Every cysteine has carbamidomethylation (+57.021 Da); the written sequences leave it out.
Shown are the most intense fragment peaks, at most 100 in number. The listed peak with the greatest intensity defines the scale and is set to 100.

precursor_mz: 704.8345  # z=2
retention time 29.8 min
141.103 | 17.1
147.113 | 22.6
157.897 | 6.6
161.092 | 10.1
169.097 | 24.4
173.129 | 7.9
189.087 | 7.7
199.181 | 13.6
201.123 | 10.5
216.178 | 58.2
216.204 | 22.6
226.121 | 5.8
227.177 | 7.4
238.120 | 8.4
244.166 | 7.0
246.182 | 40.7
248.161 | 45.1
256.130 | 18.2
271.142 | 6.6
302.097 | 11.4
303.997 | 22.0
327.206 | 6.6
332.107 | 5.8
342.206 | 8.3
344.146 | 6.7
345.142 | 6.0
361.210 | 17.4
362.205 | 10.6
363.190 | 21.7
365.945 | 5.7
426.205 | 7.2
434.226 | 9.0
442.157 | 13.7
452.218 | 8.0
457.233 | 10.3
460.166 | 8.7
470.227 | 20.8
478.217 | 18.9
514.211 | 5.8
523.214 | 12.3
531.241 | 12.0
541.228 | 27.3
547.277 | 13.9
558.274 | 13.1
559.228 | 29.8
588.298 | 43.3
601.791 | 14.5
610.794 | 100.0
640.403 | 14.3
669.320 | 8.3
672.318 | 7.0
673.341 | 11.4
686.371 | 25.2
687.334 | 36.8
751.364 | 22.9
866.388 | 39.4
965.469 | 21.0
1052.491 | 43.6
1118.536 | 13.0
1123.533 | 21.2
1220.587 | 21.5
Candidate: TSPASVDYPESQK
Estimated probability: 99%
Mods: none
Formula: C60H93N15O24
Theoretical neutral mass: 1407.6518 Da
Explained intensity: 39%
Cleavages seen: 9 of 12
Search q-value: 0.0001
Fragment annotation:
ion	m/z
y1	147.113
y3	362.205
y5	588.298
y6	751.364
y7	866.388
y8	965.469
y9	1052.491
y10	1123.533
y11	1220.587
y11++	610.794
b2	189.087
y11-H2O++	601.791
b5-H2O	426.205
a2	161.092
internal SPA-H2O	238.120
internal SPA	256.130
internal ESQ	345.142
internal PASVD	470.227

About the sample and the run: The sample was obtained from Bos taurus. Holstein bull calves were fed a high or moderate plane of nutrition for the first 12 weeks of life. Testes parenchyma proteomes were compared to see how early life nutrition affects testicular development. The sample: material: testes parenchyma. Digested with trypsin. Instrument used: Q Exactive. Fragmentation used: HCD.